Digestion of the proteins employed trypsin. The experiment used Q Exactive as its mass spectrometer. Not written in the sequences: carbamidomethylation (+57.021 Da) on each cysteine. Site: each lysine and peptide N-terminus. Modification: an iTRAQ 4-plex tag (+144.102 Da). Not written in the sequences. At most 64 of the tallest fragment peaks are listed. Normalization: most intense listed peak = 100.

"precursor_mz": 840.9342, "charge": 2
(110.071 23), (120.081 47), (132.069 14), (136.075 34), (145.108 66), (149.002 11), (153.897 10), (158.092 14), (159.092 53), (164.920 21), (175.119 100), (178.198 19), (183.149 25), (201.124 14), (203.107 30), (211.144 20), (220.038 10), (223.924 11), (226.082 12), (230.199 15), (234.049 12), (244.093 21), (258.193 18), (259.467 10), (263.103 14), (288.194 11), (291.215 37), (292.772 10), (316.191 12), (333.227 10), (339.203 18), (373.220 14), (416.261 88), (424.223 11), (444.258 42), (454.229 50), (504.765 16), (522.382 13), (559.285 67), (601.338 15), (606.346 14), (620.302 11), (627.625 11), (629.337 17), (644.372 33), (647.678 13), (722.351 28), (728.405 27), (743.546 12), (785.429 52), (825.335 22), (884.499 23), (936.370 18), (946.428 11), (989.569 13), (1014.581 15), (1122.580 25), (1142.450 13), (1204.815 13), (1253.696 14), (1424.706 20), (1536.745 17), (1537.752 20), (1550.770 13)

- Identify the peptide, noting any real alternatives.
  - IGEDYISDLDQLR (0.99)

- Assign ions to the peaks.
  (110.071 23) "n/a", (120.081 47) "n/a", (132.069 14) "n/a", (136.075 34) "Imm-Y", (145.108 66) "tag ion", (149.002 11) "n/a", (153.897 10) "n/a", (158.092 14) "y1-NH3", (159.092 53) "n/a", (164.920 21) "n/a", (175.119 100) "y1", (178.198 19) "n/a", (183.149 25) "n/a", (201.124 14) "n/a", (203.107 30) "n/a", (211.144 20) "n/a", (220.038 10) "n/a", (223.924 11) "n/a", (226.082 12) "n/a", (230.199 15) "a1", (234.049 12) "n/a", (244.093 21) "n/a", (258.193 18) "b1", (259.467 10) "n/a", (263.103 14) "n/a", (288.194 11) "n/a", (291.215 37) "n/a", (292.772 10) "n/a", (316.191 12) "n/a", (333.227 10) "n/a", (339.203 18) "n/a", (373.220 14) "n/a", (416.261 88) "y3", (424.223 11) "n/a", (444.258 42) "b3", (454.229 50) "n/a", (504.765 16) "n/a", (522.382 13) "n/a", (559.285 67) "b4", (601.338 15) "n/a", (606.346 14) "n/a", (620.302 11) "n/a", (627.625 11) "n/a", (629.337 17) "n/a", (644.372 33) "y5", (647.678 13) "n/a", (722.351 28) "b5", (728.405 27) "n/a", (743.546 12) "n/a", (785.429 52) "n/a", (825.335 22) "n/a", (884.499 23) "n/a", (936.370 18) "n/a", (946.428 11) "n/a", (989.569 13) "n/a", (1014.581 15) "n/a", (1122.580 25) "y9", (1142.450 13) "n/a", (1204.815 13) "n/a", (1253.696 14) "n/a", (1424.706 20) "n/a", (1536.745 17) "n/a", (1537.752 20) "n/a", (1550.770 13) "n/a"

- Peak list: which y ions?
  y1, y3, y5 and y9.

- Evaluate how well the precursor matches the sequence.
  Calculation gives m/z 840.9317, hence an error of +3.0 ppm.